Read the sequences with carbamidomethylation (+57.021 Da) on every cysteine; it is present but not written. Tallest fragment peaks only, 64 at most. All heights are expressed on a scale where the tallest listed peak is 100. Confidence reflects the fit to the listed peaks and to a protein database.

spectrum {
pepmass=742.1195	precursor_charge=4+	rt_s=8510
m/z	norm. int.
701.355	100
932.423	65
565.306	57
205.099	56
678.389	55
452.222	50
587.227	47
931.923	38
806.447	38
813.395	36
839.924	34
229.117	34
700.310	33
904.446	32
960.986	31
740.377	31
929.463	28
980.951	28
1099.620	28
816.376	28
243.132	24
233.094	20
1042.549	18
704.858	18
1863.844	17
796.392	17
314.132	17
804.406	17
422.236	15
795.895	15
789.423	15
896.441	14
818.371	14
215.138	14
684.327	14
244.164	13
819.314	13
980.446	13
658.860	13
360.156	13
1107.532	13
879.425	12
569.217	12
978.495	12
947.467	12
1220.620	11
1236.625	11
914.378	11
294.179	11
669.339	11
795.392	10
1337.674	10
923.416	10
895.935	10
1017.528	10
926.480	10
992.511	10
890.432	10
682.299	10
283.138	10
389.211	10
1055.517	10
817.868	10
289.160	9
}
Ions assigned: 389.211 (y3) | 701.355 (y6) | 816.376 (y7) | 929.463 (y8) | 1042.549 (y9) | 1236.625 (y11) | 1337.674 (y12) | 669.339 (y12^2+) | 704.858 (y13^2+) | 740.377 (y14^2+) | 804.406 (y15^2+) | 839.924 (y16^2+) | 904.446 (y17^2+) | 960.986 (y18^2+) | 1017.528 (y19^2+) | 233.094 (b2) | 819.314 (b8) | 684.327 (y6-NH3) | 795.895 (y15-NH3^2+) | 895.935 (y17-NH3^2+) | 205.099 (a2) | 314.132 (int PTD) | 587.227 (int PTDSAD) | 796.392 (y15-NH3^2+ isotope) | 896.441 (y17-NH3^2+ isotope)
Candidates, best first: {"TMPTDSADLLLEAQAATGHIIDPTNNQK": "99%"}
Formula: C125H205N35O46S; Precursor mass error: -0.3 ppm; Bond coverage: 16 of 27; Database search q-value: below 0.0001; Protein: Desmoplakin b (LOC115591463, A0A671W225); Location: 2744-2771; Organism: Sparus aurata; Observed mass: 2964.449 Da; Residues the ladder does not order: T1-M2, P3-D8, G18-H19, P23-N25, N26-K28

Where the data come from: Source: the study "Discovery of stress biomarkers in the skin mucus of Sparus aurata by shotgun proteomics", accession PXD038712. The sample originates from Sparus aurata. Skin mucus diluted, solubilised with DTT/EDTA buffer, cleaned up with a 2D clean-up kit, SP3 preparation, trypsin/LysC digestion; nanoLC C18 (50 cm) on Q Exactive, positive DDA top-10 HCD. The sample: material: skin mucus; treatment: hypoxia. Enzyme: trypsin. MS used: Q Exactive.